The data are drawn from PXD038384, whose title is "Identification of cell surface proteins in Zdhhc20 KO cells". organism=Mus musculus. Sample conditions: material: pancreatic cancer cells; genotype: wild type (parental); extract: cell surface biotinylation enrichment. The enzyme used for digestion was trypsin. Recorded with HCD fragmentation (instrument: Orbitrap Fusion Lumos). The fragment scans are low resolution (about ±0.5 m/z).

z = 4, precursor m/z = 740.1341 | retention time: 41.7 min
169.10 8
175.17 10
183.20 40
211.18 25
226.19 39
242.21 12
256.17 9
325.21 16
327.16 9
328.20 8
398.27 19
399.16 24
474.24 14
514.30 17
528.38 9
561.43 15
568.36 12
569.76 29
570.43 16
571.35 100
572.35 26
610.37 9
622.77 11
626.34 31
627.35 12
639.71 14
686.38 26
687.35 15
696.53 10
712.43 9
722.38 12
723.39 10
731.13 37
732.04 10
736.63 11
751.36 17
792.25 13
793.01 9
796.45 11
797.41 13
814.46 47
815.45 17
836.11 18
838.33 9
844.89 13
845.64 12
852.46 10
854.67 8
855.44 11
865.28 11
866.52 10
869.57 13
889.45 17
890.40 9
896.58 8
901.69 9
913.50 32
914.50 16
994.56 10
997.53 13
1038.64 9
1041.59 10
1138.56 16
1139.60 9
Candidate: PLPASAFIEDGRFSLSMPQVQDPSLVR, 90%
Modifications: none
Formula: C132H209N35O40S
Precursor mass error: -1.5 ppm
Share of listed intensity explained: 44%
Cleavages seen: 12 of 26
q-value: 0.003
From protein: Receptor-type tyrosine-protein phosphatase F (Ptprf, A2A8L5)
Protein positions: 1095-1121
Precursor neutral mass: 2956.507 Da
Explained peaks:
169.10 8 ?
175.17 10 y1+
183.20 40 a2+
211.18 25 b2+
226.19 39 ?
242.21 12 ?
256.17 9 y2-H2O+
325.21 16 ?
327.16 9 ?
328.20 8 ?
398.27 19 ?
399.16 24 ?
474.24 14 y4+
514.30 17 ?
528.38 9 ?
561.43 15 ?
568.36 12 ?
569.76 29 ?
570.43 16 ?
571.35 100 y5+
572.35 26 y5+ M+1
610.37 9 ?
622.77 11 ?
626.34 31 ?
627.35 12 ?
639.71 14 ?
686.38 26 y6+
687.35 15 y6+ M+1
696.53 10 ?
712.43 9 ?
722.38 12 ?
723.39 10 ?
731.13 37 ?
732.04 10 ?
736.63 11 ?
751.36 17 ?
792.25 13 ?
793.01 9 ?
796.45 11 y7-H2O+
797.41 13 b8+
814.46 47 y7+
815.45 17 y7+ M+1
836.11 18 b16-H2O++
838.33 9 ?
844.89 13 b16++
845.64 12 ?
852.46 10 y15++
854.67 8 ?
855.44 11 ?
865.28 11 ?
866.52 10 ?
869.57 13 ?
889.45 17 ?
890.40 9 ?
896.58 8 ?
901.69 9 ?
913.50 32 y8+
914.50 16 y8+ M+1
994.56 10 ?
997.53 13 ?
1038.64 9 ?
1041.59 10 y9+
1138.56 16 y10+
1139.60 9 y10+ M+1